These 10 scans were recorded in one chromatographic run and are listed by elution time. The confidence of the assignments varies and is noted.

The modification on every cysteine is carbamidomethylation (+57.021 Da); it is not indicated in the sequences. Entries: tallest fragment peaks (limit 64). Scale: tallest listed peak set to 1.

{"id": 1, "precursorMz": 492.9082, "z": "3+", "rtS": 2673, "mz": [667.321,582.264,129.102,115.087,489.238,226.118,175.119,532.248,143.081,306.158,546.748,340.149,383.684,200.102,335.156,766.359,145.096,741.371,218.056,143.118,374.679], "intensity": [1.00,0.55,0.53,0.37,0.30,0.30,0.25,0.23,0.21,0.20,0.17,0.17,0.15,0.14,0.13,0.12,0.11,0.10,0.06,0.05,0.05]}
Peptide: AAGLADTTEEGRER with an M+1 precursor
Reliability: fairly high, 90%
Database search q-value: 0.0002
Protein match: Glycoside hydrolase (PP_4041, Q88FP8)
Peak identities: 175.119 [y1]; 489.238 [y8²⁺]; 546.748 [y9²⁺]; 582.264 [y10²⁺]; 667.321 [y12²⁺]; 143.081 [b2]; 200.102 [b3]; 115.087 [a2]

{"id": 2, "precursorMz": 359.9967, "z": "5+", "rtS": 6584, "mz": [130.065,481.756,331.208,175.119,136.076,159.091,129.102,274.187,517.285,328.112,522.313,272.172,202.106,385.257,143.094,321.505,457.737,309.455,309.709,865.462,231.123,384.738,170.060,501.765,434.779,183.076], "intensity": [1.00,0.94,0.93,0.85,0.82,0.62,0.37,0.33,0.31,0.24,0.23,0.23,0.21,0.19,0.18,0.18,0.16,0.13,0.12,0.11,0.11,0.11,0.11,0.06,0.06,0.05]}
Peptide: AQGFKHPVHLYWGVR with an M+1 precursor
Reliability: fairly high, 90%
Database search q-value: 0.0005
Protein match: Oxidoreductase, iron-sulfur-binding (PP_5212, Q88CG9)
Peak identities: 175.119 [y1]; 274.187 [y2]; 331.208 [y3]; 517.285 [y4]; 865.462 [b8]; 501.765 [b9²⁺]; 183.076 [b2-NH3]; 136.076 [Y immonium]; 159.091 [W immonium]

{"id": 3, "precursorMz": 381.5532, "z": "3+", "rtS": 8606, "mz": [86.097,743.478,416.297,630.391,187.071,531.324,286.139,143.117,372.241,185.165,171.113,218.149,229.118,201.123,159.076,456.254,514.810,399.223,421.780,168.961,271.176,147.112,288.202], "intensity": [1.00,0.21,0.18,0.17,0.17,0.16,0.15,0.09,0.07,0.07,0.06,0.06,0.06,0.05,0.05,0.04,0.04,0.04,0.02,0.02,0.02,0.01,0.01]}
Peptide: LGDLPLTGIDK with an M+1 precursor
Reliability: low, 50%
Peak identities: 147.112 [y1]; 171.113 [b2]; 286.139 [b3]; 399.223 [b4]; 143.117 [a2]; 159.076 [int(TG)]; 201.123 [int(DL-CO)]; 229.118 [int(DL)]; 86.097 [L/I immonium]

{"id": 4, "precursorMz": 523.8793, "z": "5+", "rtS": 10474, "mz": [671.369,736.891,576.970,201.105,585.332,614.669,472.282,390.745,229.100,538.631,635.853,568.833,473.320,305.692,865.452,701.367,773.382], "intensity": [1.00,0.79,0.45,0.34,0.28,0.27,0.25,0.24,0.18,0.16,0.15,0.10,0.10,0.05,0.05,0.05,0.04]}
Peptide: GLINDPYLDDSFKIQDGLHIGRK with an M+1 precursor
Reliability: fairly high, 90%
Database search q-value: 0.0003
Protein match: Phospho-2-dehydro-3-deoxyheptonate aldolase (aroF-I, Q88KG6)
Peak identities: 473.320 [y4]; 305.692 [y5²⁺]; 390.745 [y7²⁺]; 568.833 [y10²⁺]; 538.631 [y14³⁺]; 576.970 [y15³⁺]; 614.669 [y16³⁺]; 701.367 [y18³⁺]; 773.382 [b7]

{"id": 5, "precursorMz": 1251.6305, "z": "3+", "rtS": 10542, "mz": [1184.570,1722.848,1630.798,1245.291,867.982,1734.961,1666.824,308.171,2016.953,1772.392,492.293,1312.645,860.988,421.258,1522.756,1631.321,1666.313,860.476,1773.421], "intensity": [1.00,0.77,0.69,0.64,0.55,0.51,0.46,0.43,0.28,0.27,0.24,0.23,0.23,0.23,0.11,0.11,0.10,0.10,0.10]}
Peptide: HAVLASESDCLQ[+0.9840]ASTELGFPLIVKPAHEGSSIGMAK with an M+1 precursor
Reliability: low, 50%
Alternatives: HAVLASESDCLQASTELGFPLIVKPAHEGSSIGMAK with an M+2 precursor - very low, 5%
Peak identities under the best match: 1184.570 [y12]; 1734.961 [y17]; 867.982 [y17²⁺]; 1522.756 [y29²⁺]; 1630.798 [y31²⁺]; 1666.313 [y32²⁺]; 1722.848 [y33²⁺]; 1772.392 [y34²⁺]; 308.171 [b3]; 421.258 [b4]; 492.293 [b5]; 1245.291 [p-H2O³⁺]; 1666.824 [y32²⁺ M+1]

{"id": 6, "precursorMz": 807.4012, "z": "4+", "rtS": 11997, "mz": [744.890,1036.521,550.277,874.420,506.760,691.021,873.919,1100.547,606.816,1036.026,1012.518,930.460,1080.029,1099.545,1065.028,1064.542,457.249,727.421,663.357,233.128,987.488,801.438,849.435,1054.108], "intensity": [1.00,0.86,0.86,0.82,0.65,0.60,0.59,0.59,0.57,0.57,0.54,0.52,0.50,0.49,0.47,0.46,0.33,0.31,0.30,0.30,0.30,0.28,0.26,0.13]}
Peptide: FGVSEGMVM[+15.9949]AAGPGGEEIYLLSPDSGAKPGQR with an M+3 precursor
Reliability: low, 50%
Alternatives: FGVSEGM[+15.9949]VMAAGPGGEEIYLLSPDSGAKPGQR with an M+3 precursor - low, 40%
Protein match: Methionine--tRNA ligase (metG, Q88NV7)
Peak identities under the best match: 457.249 [y4]; 1012.518 [y10]; 506.760 [y10²⁺]; 1099.545 [y11]; 550.277 [y11²⁺]; 606.816 [y12²⁺]; 663.357 [y13²⁺]; 744.890 [y14²⁺]; 801.438 [y15²⁺]; 987.488 [y19²⁺]; 1036.026 [y20²⁺]; 691.021 [y20³⁺]; 1064.542 [y21²⁺]; 1036.521 [y20²⁺ M+1]; 1100.547 [y11 M+1]

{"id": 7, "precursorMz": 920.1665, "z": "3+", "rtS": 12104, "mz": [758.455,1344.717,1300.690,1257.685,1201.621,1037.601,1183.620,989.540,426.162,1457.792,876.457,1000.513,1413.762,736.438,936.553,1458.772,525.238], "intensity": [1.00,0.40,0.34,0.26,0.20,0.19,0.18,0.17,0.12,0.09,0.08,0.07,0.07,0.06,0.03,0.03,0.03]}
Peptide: RFEVLIPSDGSVISGYTTVINKYAK with an M+1 precursor
Reliability: fairly high, 90%
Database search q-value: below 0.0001
Protein match: ABC transporter, periplasmic binding protein (PP_1726, Q88M48)
Peak identities: 736.438 [y6]; 936.553 [y8]; 1037.601 [y9]; 1257.685 [y11]; 1344.717 [y12]; 1457.792 [y13]; 1000.513 [y19²⁺]; 758.455 [b6]; 1201.621 [b11]; 1300.690 [b12]; 1413.762 [b13]; 1183.620 [b11-H2O]

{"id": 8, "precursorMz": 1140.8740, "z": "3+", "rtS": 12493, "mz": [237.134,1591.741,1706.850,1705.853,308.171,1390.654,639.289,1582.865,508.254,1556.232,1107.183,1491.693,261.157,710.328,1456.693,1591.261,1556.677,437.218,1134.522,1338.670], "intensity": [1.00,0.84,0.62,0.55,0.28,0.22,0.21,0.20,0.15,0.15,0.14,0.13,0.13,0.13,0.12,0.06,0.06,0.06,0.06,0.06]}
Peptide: VHAEAMAQ[+0.9840]CIGEETGKPLWESATEVTSMINK with an M+2 precursor
Reliability: medium, 70%
Alternatives: VHAEAMAQCIGEETGKPLWESATEVTSMIN[+0.9840]K with an M+2 precursor - very low, 15%; VHAEAMAQCIGEETGKPLWESATEVTSMINK with an M+3 precursor - very low, 5%
Protein match: N-succinylglutamate 5-semialdehyde dehydrogenase (astD, Q88EI4)
Peak identities under the best match: 261.157 [y2]; 1705.853 [y15]; 1390.654 [y25²⁺]; 1491.693 [y27²⁺]; 1556.232 [y28²⁺]; 1591.741 [y29²⁺]; 1107.183 [y30³⁺]; 237.134 [b2]; 308.171 [b3]; 437.218 [b4]; 508.254 [b5]; 639.289 [b6]; 710.328 [b7]; 1134.522 [p-NH3³⁺]; 1706.850 [y15 M+1]

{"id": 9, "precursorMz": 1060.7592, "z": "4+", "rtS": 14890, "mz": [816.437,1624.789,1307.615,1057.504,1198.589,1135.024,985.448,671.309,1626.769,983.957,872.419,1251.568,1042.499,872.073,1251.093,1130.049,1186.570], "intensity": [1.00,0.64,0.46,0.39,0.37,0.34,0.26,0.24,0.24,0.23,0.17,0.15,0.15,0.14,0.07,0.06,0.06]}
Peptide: RVELTLHSPNDSGDNSLMFWSNLPESISAQQIADFYR with an M+2 precursor
Reliability: low, 50%
Alternatives: RVELTLHSPNDSGDNSLMFWSN[+0.9840]LPESISAQQIADFYR with an M+1 precursor - very low, 10%
Peak identities under the best match: 671.309 [y5]; 1198.589 [y10]; 1624.789 [y14]; 983.957 [b18²⁺]; 1057.504 [b19²⁺]; 1251.093 [b22²⁺]; 1307.615 [b23²⁺]; 872.073 [b23³⁺]

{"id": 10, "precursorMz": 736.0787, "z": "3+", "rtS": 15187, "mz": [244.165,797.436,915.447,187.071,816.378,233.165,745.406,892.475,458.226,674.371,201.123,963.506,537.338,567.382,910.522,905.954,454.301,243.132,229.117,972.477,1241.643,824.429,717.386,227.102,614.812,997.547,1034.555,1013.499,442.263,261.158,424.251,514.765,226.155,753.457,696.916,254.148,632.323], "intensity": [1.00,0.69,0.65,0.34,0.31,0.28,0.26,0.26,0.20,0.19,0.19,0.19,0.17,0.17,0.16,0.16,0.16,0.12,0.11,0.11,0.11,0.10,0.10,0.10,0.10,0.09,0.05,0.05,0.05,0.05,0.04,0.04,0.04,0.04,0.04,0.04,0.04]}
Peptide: ATVGLLPTIVEDSLN[+0.9840]DLPIPK
Reliability: fairly high, 85%
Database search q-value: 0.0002
Protein match: Glycine--tRNA ligase beta subunit (glyS, Q88RR9)
Peak identities: 244.165 [y2]; 454.301 [y4]; 567.382 [y5]; 797.436 [y7]; 910.522 [y8]; 997.547 [y9]; 1241.643 [y11]; 442.263 [b5]; 753.457 [b8]; 226.155 [y2-H2O]; 254.148 [b3-H2O]; 424.251 [b5-H2O]; 537.338 [b6-H2O]

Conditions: Biological source: Pseudomonas putida KT2440. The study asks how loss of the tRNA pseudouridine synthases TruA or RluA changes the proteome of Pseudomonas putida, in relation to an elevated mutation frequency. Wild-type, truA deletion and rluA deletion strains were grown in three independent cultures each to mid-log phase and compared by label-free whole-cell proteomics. Conditions of this sample: strain: PaW85 (KT2440 isogenic); material: whole cells; genotype: wild type; medium: M9 glucose + casamino acids; time: mid-log phase. The digestion used trypsin. Note that the instrument was LTQ Orbitrap XL.